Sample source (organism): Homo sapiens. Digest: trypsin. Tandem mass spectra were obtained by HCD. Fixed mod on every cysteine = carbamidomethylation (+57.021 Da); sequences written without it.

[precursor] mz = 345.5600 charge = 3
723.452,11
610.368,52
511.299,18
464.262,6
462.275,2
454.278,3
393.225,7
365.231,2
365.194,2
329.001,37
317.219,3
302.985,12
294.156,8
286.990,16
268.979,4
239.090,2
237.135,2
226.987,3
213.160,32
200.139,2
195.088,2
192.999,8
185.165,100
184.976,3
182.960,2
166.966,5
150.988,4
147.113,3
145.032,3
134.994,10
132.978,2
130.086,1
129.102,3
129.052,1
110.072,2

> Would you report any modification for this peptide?
No.

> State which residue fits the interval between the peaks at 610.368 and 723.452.
A gap of 113.084 fits leucine or isoleucine (L/I), residue mass 113.084.

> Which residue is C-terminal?
K = lysine.

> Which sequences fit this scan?
VIVIVGHVAK
Match probability: 0.90

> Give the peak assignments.
a2: 185.165
y6: 610.368
b2: 213.160
y5: 511.299
y7: 723.452
internal VGH: 294.156
internal VGHV: 393.225
y1-H2O: 129.102
y1: 147.113
y4: 454.278
y3: 317.219
y2-H2O: 200.139
internal GH: 195.088
internal GHVA: 365.194
internal HV: 237.135
Imm-H: 110.072
y1-NH3: 130.086

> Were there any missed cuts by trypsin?
It has none.

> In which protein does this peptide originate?
TBC domain-containing protein kinase-like protein (TBCK, Q8TEA7), residues 844 to 853.

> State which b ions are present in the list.
b2.